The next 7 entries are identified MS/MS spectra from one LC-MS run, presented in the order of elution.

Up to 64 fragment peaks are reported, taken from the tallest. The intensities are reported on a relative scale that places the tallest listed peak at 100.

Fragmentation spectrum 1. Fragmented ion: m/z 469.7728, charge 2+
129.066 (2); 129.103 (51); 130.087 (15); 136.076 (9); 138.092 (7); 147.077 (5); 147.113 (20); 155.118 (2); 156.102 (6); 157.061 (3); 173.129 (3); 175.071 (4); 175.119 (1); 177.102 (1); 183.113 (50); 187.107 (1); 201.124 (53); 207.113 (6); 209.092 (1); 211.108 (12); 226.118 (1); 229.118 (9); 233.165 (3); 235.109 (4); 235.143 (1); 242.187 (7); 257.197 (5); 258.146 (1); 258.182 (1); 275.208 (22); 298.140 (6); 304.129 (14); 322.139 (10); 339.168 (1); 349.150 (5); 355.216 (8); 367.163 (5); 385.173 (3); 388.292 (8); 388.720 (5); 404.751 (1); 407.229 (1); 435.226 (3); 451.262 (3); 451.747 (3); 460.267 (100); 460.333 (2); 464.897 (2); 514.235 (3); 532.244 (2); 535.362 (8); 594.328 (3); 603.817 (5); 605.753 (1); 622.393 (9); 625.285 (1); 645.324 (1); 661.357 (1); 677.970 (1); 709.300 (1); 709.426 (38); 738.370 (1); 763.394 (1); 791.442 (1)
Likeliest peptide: EVSSFIKK via the M+1 peak
ID confidence: very strong, 99%
Other candidates: none
Elemental formula: C43H72N10O13
Monoisotopic mass: 936.5280 Da
Neutral mass: 937.531 Da (M+1 peak)
Residues the ladder does not order: none
Labelled peaks:
| m/z | ion |
|---|---|
| 129.103 | y(1)-18 |
| 130.087 | y(1)-17 |
| 147.077 | SS-28 internal |
| 147.113 | y(1) |
| 157.061 | SS-18 internal |
| 175.071 | SS internal |
| 187.107 | VS internal |
| 201.124 | a(2) |
| 207.113 | SF-28 internal |
| 211.108 | b(2)-18 |
| 229.118 | b(2) |
| 235.109 | SF internal |
| 242.187 | IK internal |
| 257.197 | y(2)-18 |
| 258.182 | y(2)-17 |
| 275.208 | y(2) |
| 298.140 | b(3)-18 |
| 304.129 | SSF-18 internal |
| 322.139 | SSF internal |
| 355.216 | y(6)^2+ |
| 385.173 | b(4)-18 |
| 388.292 | y(3) |
| 404.751 | y(7)^2+ |
| 435.226 | SSFI internal |
| 460.267 | p-18^2+ |
| 532.244 | b(5)-18 |
| 535.362 | y(4) |
| 622.393 | y(5) |
| 645.324 | b(6)-18 |
| 709.426 | y(6) |

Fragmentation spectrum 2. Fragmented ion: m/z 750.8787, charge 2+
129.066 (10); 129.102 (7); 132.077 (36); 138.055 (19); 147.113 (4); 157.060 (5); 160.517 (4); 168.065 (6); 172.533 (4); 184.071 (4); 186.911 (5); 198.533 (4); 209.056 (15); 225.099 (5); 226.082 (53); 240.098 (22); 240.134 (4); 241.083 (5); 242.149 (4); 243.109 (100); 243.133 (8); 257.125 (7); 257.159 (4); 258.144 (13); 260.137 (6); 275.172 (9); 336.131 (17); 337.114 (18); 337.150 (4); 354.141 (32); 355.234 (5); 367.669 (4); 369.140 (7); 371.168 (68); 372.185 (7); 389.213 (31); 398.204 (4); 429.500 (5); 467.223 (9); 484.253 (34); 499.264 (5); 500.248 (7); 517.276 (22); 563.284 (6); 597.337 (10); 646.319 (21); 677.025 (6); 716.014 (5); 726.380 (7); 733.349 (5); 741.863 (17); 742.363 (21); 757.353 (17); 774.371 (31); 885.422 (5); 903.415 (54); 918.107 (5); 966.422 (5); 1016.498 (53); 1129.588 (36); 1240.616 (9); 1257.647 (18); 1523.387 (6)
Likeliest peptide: NQQLLEQEQNQK via the M+1 peak
ID confidence: very strong, 99%
Other candidates: none
Elemental formula: C61H102N20O24
Monoisotopic mass: 1498.7376 Da
Taxon: Dictyostelium discoideum
Neutral mass: 1499.743 Da (M+1 peak)
Residues the ladder does not order: N1-Q2
Labelled peaks:
| m/z | ion |
|---|---|
| 129.102 | y(1)-18 |
| 147.113 | y(1) |
| 225.099 | b(2)-18 |
| 226.082 | b(2)-17 |
| 242.149 | QL internal |
| 243.109 | b(2) |
| 243.133 | LE internal |
| 257.125 | QQ internal |
| 257.159 | y(2)-18 |
| 258.144 | y(2)-17 |
| 275.172 | y(2) |
| 354.141 | b(3)-17 |
| 355.234 | QLL internal |
| 371.168 | b(3) |
| 372.185 | y(3)-17 |
| 389.213 | y(3) |
| 467.223 | b(4)-17 |
| 484.253 | b(4) |
| 499.264 | y(4)-18 |
| 500.248 | y(4)-17 |
| 517.276 | y(4) |
| 597.337 | b(5) |
| 646.319 | y(5) |
| 726.380 | b(6) |
| 741.863 | p-17^2+ |
| 742.363 | p-17^2+ iso1 |
| 757.353 | y(6)-17 |
| 774.371 | y(6) |
| 903.415 | y(7) |
| 1016.498 | y(8) |
| 1129.588 | y(9) |
| 1240.616 | y(10)-17 |
| 1257.647 | y(10) |

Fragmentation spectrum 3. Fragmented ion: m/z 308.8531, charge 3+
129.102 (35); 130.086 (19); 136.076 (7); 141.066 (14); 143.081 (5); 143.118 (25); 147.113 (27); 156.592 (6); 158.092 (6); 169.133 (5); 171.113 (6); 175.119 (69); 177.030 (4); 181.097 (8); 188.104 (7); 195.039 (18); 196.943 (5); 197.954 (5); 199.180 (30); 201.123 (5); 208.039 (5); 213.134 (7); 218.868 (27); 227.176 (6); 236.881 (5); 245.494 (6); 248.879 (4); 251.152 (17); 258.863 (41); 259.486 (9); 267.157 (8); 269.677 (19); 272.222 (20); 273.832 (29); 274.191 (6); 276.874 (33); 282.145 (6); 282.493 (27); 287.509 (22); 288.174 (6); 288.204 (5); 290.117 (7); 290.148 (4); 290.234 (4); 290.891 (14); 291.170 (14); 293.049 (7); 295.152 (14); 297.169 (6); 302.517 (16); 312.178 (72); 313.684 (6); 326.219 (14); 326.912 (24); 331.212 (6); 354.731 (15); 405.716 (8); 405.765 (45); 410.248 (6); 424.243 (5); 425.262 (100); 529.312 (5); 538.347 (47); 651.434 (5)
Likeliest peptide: NTGLILHR via the M+1 peak
ID confidence: very strong, 99%
Other candidates: none
Elemental formula: C40H70N14O11
Monoisotopic mass: 922.5348 Da
Taxon: Dictyostelium discoideum
Neutral mass: 923.537 Da (M+1 peak)
Residues the ladder does not order: N1-T2
Labelled peaks:
| m/z | ion |
|---|---|
| 156.592 | y(2)^2+ |
| 158.092 | y(1)-17 |
| 175.119 | y(1) |
| 188.104 | a(2) |
| 213.134 | y(3)^2+ |
| 269.677 | y(4)^2+ |
| 295.152 | y(2)-17 |
| 302.517 | p-18^3+ |
| 312.178 | y(2) |
| 326.219 | y(5)^2+ |
| 354.731 | y(6)^2+ |
| 425.262 | y(3) |
| 538.347 | y(4) |
| 651.434 | y(5) |

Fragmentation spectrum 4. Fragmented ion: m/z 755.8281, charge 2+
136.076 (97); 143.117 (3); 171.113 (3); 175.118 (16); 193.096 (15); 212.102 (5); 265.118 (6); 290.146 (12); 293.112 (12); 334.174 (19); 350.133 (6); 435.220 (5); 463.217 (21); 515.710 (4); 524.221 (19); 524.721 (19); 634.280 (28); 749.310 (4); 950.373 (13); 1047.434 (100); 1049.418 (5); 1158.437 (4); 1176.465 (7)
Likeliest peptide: IGYEPNSDSQEDR via the M+1 peak
ID confidence: very strong, 99%
Other candidates: none
Elemental formula: C61H92N18O27
Monoisotopic mass: 1508.6379 Da
Taxon: Dictyostelium discoideum
Neutral mass: 1509.642 Da (M+1 peak)
Residues the ladder does not order: I1-G2, N6-S7, S9-E11
Labelled peaks:
| m/z | ion |
|---|---|
| 136.076 | imm Y |
| 143.117 | a(2) |
| 171.113 | b(2) |
| 175.118 | y(1) |
| 212.102 | PN internal |
| 265.118 | YE-28 internal |
| 290.146 | y(2) |
| 293.112 | YE internal |
| 334.174 | b(3) |
| 350.133 | GYE internal |
| 435.220 | a(4) |
| 463.217 | b(4) |
| 515.710 | y(9)-17^2+ |
| 524.221 | y(9)^2+ |
| 524.721 | y(9)^2+ iso1 |
| 634.280 | y(5) |
| 749.310 | y(6) |
| 950.373 | y(8) |
| 1047.434 | y(9) |
| 1176.465 | y(10) |

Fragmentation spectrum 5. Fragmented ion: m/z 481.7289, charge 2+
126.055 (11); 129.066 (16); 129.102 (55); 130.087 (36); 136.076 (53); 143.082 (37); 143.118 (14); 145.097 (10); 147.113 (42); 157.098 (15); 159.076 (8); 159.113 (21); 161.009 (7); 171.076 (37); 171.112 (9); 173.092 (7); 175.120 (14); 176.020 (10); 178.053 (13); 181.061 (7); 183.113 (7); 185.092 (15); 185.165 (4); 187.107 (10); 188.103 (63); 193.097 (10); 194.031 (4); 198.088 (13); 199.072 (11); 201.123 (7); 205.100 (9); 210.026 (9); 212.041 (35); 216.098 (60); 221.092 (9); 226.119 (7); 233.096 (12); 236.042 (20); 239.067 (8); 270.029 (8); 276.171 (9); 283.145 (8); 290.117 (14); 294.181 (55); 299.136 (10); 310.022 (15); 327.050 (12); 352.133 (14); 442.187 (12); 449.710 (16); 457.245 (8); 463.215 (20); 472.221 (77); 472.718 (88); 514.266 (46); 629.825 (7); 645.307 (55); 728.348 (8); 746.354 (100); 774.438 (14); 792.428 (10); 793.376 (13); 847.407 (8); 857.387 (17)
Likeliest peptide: NTTMGYFK via the M+1 peak
ID confidence: very strong, 99%
Other candidates: none
Elemental formula: C43H64N10O13S
Monoisotopic mass: 960.4375 Da
Taxon: Dictyostelium discoideum
Neutral mass: 961.443 Da (M+1 peak)
Residues the ladder does not order: none
Labelled peaks:
| m/z | ion |
|---|---|
| 129.102 | y(1)-18 |
| 130.087 | y(1)-17 |
| 136.076 | imm Y |
| 147.113 | y(1) |
| 188.103 | a(2) |
| 193.097 | GY-28 internal |
| 198.088 | b(2)-18 |
| 199.072 | b(2)-17 |
| 205.100 | TM-28 internal |
| 216.098 | b(2) |
| 221.092 | GY internal |
| 233.096 | TM internal |
| 276.171 | y(2)-18 |
| 290.117 | TMG internal |
| 294.181 | y(2) |
| 299.136 | b(3)-18 |
| 352.133 | MGY internal |
| 457.245 | y(3) |
| 472.221 | p-18^2+ |
| 472.718 | p-17^2+ |
| 514.266 | y(4) |
| 645.307 | y(5) |
| 728.348 | y(6)-18 |
| 746.354 | y(6) |
| 847.407 | y(7) |

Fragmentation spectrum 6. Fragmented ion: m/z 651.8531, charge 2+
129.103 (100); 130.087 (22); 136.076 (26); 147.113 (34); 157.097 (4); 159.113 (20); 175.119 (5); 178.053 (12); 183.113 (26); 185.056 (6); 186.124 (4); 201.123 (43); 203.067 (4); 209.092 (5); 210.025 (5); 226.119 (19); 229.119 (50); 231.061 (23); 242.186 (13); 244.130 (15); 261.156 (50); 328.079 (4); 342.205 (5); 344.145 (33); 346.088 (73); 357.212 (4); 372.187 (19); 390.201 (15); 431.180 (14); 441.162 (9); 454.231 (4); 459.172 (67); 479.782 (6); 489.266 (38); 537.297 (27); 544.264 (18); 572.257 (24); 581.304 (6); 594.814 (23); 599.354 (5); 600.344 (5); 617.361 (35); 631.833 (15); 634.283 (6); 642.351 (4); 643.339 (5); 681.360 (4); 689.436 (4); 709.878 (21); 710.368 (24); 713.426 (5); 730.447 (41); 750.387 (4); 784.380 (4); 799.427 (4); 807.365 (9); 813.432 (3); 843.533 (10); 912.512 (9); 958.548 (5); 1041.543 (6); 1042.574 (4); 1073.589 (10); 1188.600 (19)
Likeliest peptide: IDDDIIKVENK via the M+1 peak
ID confidence: very strong, 99%
Other candidates: none
Elemental formula: C56H96N14O21
Monoisotopic mass: 1300.6874 Da
Taxon: Dictyostelium discoideum
Neutral mass: 1301.692 Da (M+1 peak)
Residues the ladder does not order: none
Labelled peaks:
| m/z | ion |
|---|---|
| 129.103 | y(1)-18 |
| 130.087 | y(1)-17 |
| 147.113 | y(1) |
| 201.123 | a(2) |
| 203.067 | DD-28 internal |
| 229.119 | b(2) |
| 231.061 | DD internal |
| 242.186 | IK internal |
| 244.130 | y(2)-17 |
| 261.156 | y(2) |
| 342.205 | DII internal |
| 344.145 | b(3) |
| 346.088 | DDD internal |
| 357.212 | y(6)-17^2+ |
| 372.187 | y(3)-18 |
| 390.201 | y(3) |
| 431.180 | a(4) |
| 441.162 | b(4)-18 |
| 459.172 | b(4) |
| 479.782 | y(8)^2+ |
| 489.266 | y(4) |
| 537.297 | y(9)^2+ |
| 544.264 | a(5) |
| 572.257 | b(5) |
| 594.814 | y(10)^2+ |
| 599.354 | y(5)-18 |
| 600.344 | y(5)-17 |
| 617.361 | y(5) |
| 642.351 | p-18^2+ |
| 713.426 | y(6)-17 |
| 730.447 | y(6) |
| 813.432 | b(7) |
| 843.533 | y(7) |
| 912.512 | b(8) |
| 958.548 | y(8) |
| 1041.543 | b(9) |
| 1073.589 | y(9) |
| 1188.600 | y(10) |

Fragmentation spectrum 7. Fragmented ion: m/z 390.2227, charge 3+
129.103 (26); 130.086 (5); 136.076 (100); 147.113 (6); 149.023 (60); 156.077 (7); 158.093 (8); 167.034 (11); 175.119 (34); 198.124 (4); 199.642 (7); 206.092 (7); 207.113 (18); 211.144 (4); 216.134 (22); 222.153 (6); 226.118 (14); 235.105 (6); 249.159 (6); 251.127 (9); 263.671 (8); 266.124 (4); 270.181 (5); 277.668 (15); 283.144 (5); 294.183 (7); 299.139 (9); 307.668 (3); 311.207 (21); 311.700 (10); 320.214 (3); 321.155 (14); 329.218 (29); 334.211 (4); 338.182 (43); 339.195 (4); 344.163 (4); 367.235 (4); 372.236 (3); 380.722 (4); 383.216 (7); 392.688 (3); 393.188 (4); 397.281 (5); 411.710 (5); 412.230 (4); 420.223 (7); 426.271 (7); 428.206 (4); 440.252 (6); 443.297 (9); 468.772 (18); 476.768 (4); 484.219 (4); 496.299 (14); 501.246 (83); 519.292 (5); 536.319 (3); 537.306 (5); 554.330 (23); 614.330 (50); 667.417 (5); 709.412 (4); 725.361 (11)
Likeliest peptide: SKLPQLYYR via the M+1 peak
ID confidence: very strong, 99%
Other candidates: none
Elemental formula: C55H86N14O14
Monoisotopic mass: 1166.6448 Da
Taxon: Dictyostelium discoideum
Neutral mass: 1167.646 Da (M+1 peak)
Residues the ladder does not order: S1-K2
Labelled peaks:
| m/z | ion |
|---|---|
| 136.076 | imm Y |
| 158.093 | y(1)-17 |
| 175.119 | y(1) |
| 198.124 | b(2)-18 |
| 211.144 | LP internal |
| 216.134 | b(2) |
| 226.118 | PQ internal |
| 251.127 | y(3)^2+ |
| 277.668 | b(5)^2+ |
| 307.668 | y(4)^2+ |
| 311.207 | b(3)-18 |
| 321.155 | y(2)-17 |
| 329.218 | b(3) |
| 334.211 | b(6)^2+ |
| 338.182 | y(2) |
| 411.710 | y(6)-17^2+ |
| 420.223 | y(6)^2+ |
| 426.271 | b(4) |
| 476.768 | y(7)^2+ |
| 484.219 | y(3)-17 |
| 501.246 | y(3) |
| 536.319 | b(5)-18 |
| 537.306 | b(5)-17 |
| 554.330 | b(5) |
| 614.330 | y(4) |
| 667.417 | b(6) |
| 725.361 | y(5)-17 |

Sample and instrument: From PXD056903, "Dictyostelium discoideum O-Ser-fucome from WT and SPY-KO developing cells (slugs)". In terms of species, the sample is from Dictyostelium discoideum. Recorded for this sample: strain: AX3; genotype: wild type; treatment: immunoprecipitation with anti-O-Ser-fucose antibody; extract: anti-FOS immunoprecipitate. Protease for the digest: trypsin. Instrument: Q Exactive Plus; fragmentation: HCD.